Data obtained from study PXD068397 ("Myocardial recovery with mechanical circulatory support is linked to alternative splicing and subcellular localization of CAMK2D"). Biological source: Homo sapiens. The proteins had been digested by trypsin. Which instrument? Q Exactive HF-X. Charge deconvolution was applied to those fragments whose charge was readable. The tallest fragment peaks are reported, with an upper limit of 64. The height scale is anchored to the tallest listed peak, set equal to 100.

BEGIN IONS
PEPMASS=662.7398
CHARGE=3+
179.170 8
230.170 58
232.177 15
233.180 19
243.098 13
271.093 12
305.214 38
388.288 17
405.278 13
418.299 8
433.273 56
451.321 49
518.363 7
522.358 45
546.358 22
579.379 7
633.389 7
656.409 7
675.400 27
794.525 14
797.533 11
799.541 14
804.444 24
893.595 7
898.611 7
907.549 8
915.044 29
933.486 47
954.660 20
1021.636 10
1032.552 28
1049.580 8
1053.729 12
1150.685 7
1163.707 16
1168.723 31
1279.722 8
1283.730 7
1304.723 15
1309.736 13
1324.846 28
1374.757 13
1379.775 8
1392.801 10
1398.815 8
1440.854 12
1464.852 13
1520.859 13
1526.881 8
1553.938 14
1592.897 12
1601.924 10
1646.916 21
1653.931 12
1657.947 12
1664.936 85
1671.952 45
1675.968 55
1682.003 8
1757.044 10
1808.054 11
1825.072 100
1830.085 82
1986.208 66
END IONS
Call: [+304.2071]-QLEEEVK[+304.2071]AK[+304.2071] (very strong, 99%)
Modified residues: a TMTpro tag on the N-terminus, a TMTpro tag on K7 and a TMTpro tag on K9; Calculated monoisotopic mass: 1985.1979 Da; Bonds covered: 8 of 8; Source protein: Myosin-7 (MYH7, P12883); Protein positions: 1318-1326; Neutral mass: 1985.198 Da; Order not fixed by the main ion series: none
Identified fragments:
305.21 → cleaved tag
405.28 → a1
433.27 → b1
451.32 → y1
518.36 → a2
522.36 → y2
546.36 → b2
656.41 → y6++
675.40 → b3
804.44 → b4
933.49 → b5
954.66 → y3
1032.55 → b6
1053.73 → y4
1440.85 → y7
1464.85 → b7
1553.94 → y8
1986.21 → precursor